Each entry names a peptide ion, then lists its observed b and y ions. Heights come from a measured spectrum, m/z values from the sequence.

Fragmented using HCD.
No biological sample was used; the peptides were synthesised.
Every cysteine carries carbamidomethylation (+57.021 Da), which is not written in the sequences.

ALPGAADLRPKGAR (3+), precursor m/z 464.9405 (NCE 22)
797.510|1 "y(7)"
661.389|1 "y(13)²⁺"
604.847|100 "y(12)²⁺"
556.320|10 "y(11)²⁺"
528.325|1 "y(5)"
527.809|2 "y(10)²⁺"
492.291|2 "y(9)²⁺"
456.772|1 "y(8)²⁺"
410.240|1 "b(5)"
399.259|28 "y(7)²⁺"
339.203|1 "b(4)"
282.181|1 "b(3)"
185.128|11 "b(2)"
175.119|1 "y(1)"

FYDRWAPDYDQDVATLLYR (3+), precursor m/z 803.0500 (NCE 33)
1572.639|8 "b(12)"
1329.553|16 "b(10)"
1214.526|9 "b(9)"
1193.616|8 "y(10)"
1078.589|16 "y(9)"
1051.463|40 "b(8)"
950.531|48 "y(8)"
839.383|70 "b(6)"
835.504|42 "y(7)"
768.346|16 "b(5)"
736.435|100 "y(6)"
665.398|41 "y(5)"
582.267|10 "b(4)"
564.350|17 "y(4)"
451.266|20 "y(3)"
338.182|12 "y(2)"
175.119|28 "y(1)"

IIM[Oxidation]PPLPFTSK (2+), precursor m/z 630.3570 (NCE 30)
1033.539|14 "y(9)"
886.503|100 "y(8)"
789.451|17 "y(7)"
579.314|15 "y(5)"
517.273|23 "y(9)²⁺"
443.755|12 "y(8)²⁺"
395.229|5 "y(7)²⁺"
374.211|30 "b(3)"
234.145|5 "y(2)"
227.175|31 "b(2)"
147.113|9 "y(1)"

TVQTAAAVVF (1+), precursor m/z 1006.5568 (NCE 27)
841.478|10 "b(9)"
806.441|2 "y(8)"
742.409|60 "b(8)"
643.341|100 "b(7)"
577.334|1 "y(6)"
572.304|45 "b(6)"
501.267|21 "b(5)"
430.230|14 "b(4)"
329.182|21 "b(3)"
265.155|3 "y(2)"
201.123|7 "b(2)"

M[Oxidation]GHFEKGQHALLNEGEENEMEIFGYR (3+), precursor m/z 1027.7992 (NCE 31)
1942.885|10 "y(16)"
1829.801|15 "y(15)"
1716.717|38 "y(14)"
1602.674|25 "y(13)"
1473.631|71 "y(12)"
1416.610|11 "y(11)"
1287.567|43 "y(10)"
1158.525|57 "y(9)"
1068.468|15 "b(9)"
1044.482|32 "y(8)"
1007.465|12 "y(17)²⁺"
931.409|21 "b(8)"
915.439|56 "y(7)"
897.915|12 "b(16)²⁺"
833.394|13 "b(15)²⁺"
804.883|26 "b(14)²⁺"
803.350|8 "b(7)"
784.399|36 "y(6)"
740.362|31 "b(13)²⁺"
683.340|61 "b(12)²⁺"
655.356|39 "y(5)"
626.798|99 "b(11)²⁺"
618.234|20 "b(5)"
570.256|100 "b(10)²⁺"
542.272|54 "y(4)"
534.738|28 "b(9)²⁺"
489.191|14 "b(4)"
395.204|44 "y(3)"
342.123|57 "b(3)"
338.182|7 "y(2)"
205.064|11 "b(2)"
175.119|20 "y(1)"

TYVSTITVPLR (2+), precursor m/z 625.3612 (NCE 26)
1148.667|1 "y(10)"
985.604|57 "y(9)"
886.536|89 "y(8)"
865.467|1 "b(8)"
799.504|28 "y(7)"
766.398|1 "b(7)"
698.456|31 "y(6)"
665.350|2 "b(6)"
585.372|61 "y(5)"
574.837|1 "y(10)²⁺"
552.266|2 "b(5)"
493.306|2 "y(9)²⁺"
484.324|15 "y(4)"
451.219|5 "b(4)"
443.771|1 "y(8)²⁺"
400.255|1 "y(7)²⁺"
385.256|31 "y(3)"
364.187|24 "b(3)"
349.732|1 "y(6)²⁺"
288.203|1 "y(2)"
265.118|100 "b(2)"
175.119|3 "y(1)"

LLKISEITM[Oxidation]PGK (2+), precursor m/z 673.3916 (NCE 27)
1119.608|16 "y(10)"
1045.596|11 "b(9)"
991.513|48 "y(9)"
898.561|3 "b(8)"
878.429|73 "y(8)"
797.513|5 "b(7)"
791.397|12 "y(7)"
684.429|7 "b(6)"
662.354|13 "y(6)"
616.850|18 "y(11)²⁺"
560.308|100 "y(10)²⁺"
555.386|6 "b(5)"
549.270|13 "y(5)"
468.354|40 "b(4)"
448.222|8 "y(4)"
355.270|18 "b(3)"
301.187|47 "y(3)"
227.175|14 "b(2)"
204.134|3 "y(2)"
147.113|7 "y(1)"

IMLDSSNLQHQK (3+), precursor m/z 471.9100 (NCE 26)
1169.591|1 "y(10)"
1056.507|10 "y(9)"
941.480|9 "y(8)"
854.448|5 "y(7)"
767.416|3 "y(6)"
761.350|1 "b(7)"
653.373|4 "y(5)"
650.819|81 "y(11)²⁺"
585.299|100 "y(10)²⁺"
540.289|5 "y(4)"
528.757|30 "y(9)²⁺"
471.244|21 "y(8)²⁺"
427.728|3 "y(7)²⁺"
412.230|8 "y(3)"
358.216|1 "b(3)"
275.171|5 "y(2)"
245.132|20 "b(2)"
147.113|10 "y(1)"